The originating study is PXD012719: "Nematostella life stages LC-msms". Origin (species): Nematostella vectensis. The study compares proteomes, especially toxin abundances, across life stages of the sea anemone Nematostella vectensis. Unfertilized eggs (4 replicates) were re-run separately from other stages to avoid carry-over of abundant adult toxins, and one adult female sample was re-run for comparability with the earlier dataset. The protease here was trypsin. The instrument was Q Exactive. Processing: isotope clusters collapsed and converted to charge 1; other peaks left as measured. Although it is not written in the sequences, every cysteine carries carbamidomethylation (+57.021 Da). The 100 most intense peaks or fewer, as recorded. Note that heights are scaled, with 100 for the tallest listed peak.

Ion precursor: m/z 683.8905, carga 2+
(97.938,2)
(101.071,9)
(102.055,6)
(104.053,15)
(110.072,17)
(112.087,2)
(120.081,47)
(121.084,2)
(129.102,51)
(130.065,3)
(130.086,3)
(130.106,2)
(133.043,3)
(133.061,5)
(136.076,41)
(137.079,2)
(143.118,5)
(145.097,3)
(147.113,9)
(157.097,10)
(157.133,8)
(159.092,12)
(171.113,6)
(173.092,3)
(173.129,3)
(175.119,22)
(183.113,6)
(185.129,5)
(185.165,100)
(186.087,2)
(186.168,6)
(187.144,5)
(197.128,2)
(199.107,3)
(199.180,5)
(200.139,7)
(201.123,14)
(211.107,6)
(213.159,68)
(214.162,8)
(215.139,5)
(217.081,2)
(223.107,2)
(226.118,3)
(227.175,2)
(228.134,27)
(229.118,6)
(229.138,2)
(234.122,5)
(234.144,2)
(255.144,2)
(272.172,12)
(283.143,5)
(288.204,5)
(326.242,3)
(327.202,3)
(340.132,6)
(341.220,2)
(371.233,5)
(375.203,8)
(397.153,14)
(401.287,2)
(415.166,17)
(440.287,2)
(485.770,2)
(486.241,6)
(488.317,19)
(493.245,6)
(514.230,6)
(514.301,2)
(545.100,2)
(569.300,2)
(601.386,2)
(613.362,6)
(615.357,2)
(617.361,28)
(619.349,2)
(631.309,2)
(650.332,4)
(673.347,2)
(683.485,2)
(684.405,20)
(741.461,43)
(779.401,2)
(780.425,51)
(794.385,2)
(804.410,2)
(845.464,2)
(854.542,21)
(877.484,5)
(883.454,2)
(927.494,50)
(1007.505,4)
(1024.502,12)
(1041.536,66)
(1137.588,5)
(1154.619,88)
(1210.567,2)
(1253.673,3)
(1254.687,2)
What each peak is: 185.165 -> a_2; 1154.619 -> y_9; 213.159 -> b_2; 1041.536 -> y_8; 780.425 -> y_6; 927.494 -> y_7; 120.081 -> F immonium; 136.076 -> Y immonium; 617.361 -> y_5; 228.134 -> internal LN; 175.119 -> y_1; 488.317 -> y_4; 201.123 -> internal SL; 1024.502 -> y_8-NH3; 214.162 -> b_2 isotope; 375.203 -> internal LNF; 200.139 -> internal LN-CO; 183.113 -> internal SL-H2O; 102.055 -> E immonium; 186.168 -> a_2 isotope; 1137.588 -> y_9-NH3; 288.204 -> y_2; 199.180 -> internal LL-CO; 327.202 -> internal VLN; 173.129 -> internal SL-CO; 326.242 -> b_3; 440.287 -> b_4; 227.175 -> internal LL; 137.079 -> Y immonium isotope; 401.287 -> y_3; 121.084 -> F immonium isotope; 112.087 -> R-NH3 immonium; 569.300 -> y_9-NH3++; 229.138 -> internal LN isotope; 217.081 -> internal ES
Sequence: IVLNFYESLLR - 99%
Theoretical neutral mass: 1365.7656 Da; Share of listed intensity explained: 63%; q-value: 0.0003; Protein match: Ubiquitin-like protease family profile domain-containing protein (NEMVEDRAFT_v1g238848, A7RK02); Position in protein: 9-19; Organism: Nematostella vectensis; Stretches of unproven order: I1-V2